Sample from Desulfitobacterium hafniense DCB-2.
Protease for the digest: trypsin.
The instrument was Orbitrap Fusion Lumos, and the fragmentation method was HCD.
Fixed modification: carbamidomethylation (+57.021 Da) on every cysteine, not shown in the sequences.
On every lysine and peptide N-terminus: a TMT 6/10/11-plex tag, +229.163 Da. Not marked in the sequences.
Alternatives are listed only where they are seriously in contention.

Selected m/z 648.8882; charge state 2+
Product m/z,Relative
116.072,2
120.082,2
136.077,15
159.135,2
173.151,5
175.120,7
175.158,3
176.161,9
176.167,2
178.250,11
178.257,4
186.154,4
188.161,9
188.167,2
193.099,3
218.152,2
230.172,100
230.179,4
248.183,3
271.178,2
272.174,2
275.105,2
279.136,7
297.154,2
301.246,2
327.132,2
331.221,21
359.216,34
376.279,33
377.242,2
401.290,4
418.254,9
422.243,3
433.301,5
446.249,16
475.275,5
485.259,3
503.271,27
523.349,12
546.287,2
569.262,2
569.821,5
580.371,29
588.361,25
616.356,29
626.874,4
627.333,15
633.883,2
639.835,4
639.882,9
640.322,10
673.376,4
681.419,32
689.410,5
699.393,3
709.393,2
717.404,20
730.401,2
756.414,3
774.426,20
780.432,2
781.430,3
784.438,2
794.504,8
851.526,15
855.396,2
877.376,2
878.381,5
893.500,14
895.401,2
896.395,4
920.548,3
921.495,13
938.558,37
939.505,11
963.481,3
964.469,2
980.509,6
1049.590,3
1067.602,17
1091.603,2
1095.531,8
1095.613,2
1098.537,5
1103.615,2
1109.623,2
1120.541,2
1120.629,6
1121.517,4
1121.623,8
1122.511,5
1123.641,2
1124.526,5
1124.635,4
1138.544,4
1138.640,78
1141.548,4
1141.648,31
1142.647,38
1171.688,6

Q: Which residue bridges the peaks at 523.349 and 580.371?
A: They sit 57.022 apart, and that matches glycine (G) (residue mass 57.021).

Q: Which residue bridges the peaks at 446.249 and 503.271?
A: Here the gap is 57.022, a match for glycine (G) with its residue mass of 57.021.

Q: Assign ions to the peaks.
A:
mz,ion
120.082,imm. F
230.172,intact tag
331.221,a1
359.216,b1
376.279,y1
418.254,a2
446.249,b2
475.275,a3
485.259,b3-H2O
503.271,b3
523.349,y2
580.371,y3
588.361,a4
616.356,b4
639.882,prec-H2O^2
681.419,y4
689.410,a5
699.393,b5-H2O
717.404,b5
756.414,b6-H2O
774.426,b6
794.504,y5
851.526,y6
893.500,a7
920.548,y7-H2O
921.495,b7
938.558,y7

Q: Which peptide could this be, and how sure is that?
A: {"ESGLTGFK": "near certain"}

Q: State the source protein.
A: Cobalamin B12-binding domain protein (Dhaf_1107, B8FZU3), residues 165 to 172.

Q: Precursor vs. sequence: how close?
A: m/z (calc) = 648.8818; error = +9.8 ppm.

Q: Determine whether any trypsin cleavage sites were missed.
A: None present.

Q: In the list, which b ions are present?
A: b1, b2, b3, b4, b5, b6 and b7.